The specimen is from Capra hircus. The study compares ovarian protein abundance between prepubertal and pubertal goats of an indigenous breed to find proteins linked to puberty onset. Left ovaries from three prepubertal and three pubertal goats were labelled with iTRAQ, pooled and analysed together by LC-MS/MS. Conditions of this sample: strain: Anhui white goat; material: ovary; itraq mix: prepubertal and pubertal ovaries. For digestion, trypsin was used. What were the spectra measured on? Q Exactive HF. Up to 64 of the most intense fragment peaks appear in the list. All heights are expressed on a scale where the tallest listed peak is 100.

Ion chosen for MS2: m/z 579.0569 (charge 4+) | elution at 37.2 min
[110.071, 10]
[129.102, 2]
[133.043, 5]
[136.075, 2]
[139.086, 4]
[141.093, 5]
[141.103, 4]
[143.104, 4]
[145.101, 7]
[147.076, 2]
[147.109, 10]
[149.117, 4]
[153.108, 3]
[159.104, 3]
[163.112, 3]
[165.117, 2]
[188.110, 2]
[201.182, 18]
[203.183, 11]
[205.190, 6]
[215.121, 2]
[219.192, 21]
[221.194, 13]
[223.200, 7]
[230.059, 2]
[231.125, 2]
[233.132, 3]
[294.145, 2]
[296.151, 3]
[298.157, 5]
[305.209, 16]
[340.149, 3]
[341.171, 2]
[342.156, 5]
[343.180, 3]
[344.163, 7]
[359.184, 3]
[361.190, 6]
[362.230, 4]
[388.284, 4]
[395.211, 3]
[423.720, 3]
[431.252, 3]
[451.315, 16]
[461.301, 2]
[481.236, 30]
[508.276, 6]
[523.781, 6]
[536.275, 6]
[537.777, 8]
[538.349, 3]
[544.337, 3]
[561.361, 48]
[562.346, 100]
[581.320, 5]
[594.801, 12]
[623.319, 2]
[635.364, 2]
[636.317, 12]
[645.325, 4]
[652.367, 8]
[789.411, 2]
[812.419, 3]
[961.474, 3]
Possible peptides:
#1 (itraq8)-FEAHGDINTIVC(cam)NSK(itraq8) (prob. 99%)
PTMs: an iTRAQ 8-plex tag on the N-terminus, carbamidomethylation on C12 and an iTRAQ 8-plex tag on K15
Calculated monoisotopic mass: 2312.2044 Da
Matched intensity: 28%
Order not fixed by the main ion series: F1-E2, I10-V11, C12-N13
Assignments:
m/z 451.315: y1
m/z 538.349: y2
m/z 812.419: y4
m/z 581.320: b2
m/z 652.367: b3
m/z 789.411: b4
m/z 395.211: b4^2
m/z 423.720: b5^2
m/z 961.474: b6
m/z 481.236: b6^2
m/z 537.777: b7^2
m/z 594.801: b8^2
m/z 645.325: b9^2
m/z 635.364: y3-17
m/z 636.317: b9-18^2
m/z 110.071: H immonium
m/z 133.043: C(cam) immonium
m/z 305.209: tag ion